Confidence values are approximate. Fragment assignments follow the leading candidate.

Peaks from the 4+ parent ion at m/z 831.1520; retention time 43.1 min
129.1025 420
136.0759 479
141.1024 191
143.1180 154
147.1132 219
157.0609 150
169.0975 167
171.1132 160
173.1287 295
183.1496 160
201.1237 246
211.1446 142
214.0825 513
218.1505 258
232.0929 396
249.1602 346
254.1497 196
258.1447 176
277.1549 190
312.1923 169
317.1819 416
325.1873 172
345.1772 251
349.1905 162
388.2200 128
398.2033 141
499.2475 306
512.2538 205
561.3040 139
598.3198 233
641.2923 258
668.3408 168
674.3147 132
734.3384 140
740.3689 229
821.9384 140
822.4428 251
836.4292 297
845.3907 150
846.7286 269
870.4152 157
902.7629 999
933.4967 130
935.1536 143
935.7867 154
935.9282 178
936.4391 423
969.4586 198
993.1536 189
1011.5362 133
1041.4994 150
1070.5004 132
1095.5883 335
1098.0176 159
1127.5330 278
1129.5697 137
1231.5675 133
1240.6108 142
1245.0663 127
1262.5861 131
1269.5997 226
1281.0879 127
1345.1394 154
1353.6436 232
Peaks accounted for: y1 147.1132 | y2 218.1505 | y3 349.1905 | y4 512.2538 | y5 641.2923 | y6 740.3689 | y9 1070.5004 | y10 1127.5330 | y11 1240.6108 | y17(2+) 935.9282 | y23(2+) 1269.5997 | y23(3+) 846.7286 | y24(3+) 870.4152 | y25(2+) 1353.6436 | y25(3+) 902.7629 | y26(3+) 935.7867 | y27(3+) 969.4586 | y28(3+) 993.1536 | b3 232.0929 | b4 345.1772 | b21(2+) 1041.4994 | y1-H2O 129.1025 | y2-NH3 201.1237 | y7-NH3 836.4292 | y25-NH3(2+) 1345.1394 | b2-H2O 157.0609 | b3-H2O 214.0825 | b5-H2O 398.2033 | b6-H2O 499.2475 | b7-H2O 598.3198 | a4 317.1819 | internal PA-CO 141.1024 | internal GL-CO 143.1180 | internal PA 169.0975 | internal GL 171.1132 | internal SGL 258.1447 | internal PGLERD 668.3408 | Y immonium 136.0759
Leading candidate: SSGLATVPAPGLERDHGAVEDLGGC(+57.02)LVEYMAK with a sodium ion in place of a proton (+21.982 Da); the site is not settled
Chance of being right: 0.90
From protein: Phakinin (BFSP2, Q13515)
Protein positions: 90-121
Organism: Homo sapiens
Neutral mass: 3320.579 Da

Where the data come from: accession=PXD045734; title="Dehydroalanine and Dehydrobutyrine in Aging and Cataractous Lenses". Taxonomy: Homo sapiens. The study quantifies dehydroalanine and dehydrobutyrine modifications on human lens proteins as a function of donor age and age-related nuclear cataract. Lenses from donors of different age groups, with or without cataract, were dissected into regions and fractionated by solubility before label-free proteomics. The protein sample was treated with trypsin for digestion. Fragment spectra were generated by HCD and measured on Q Exactive.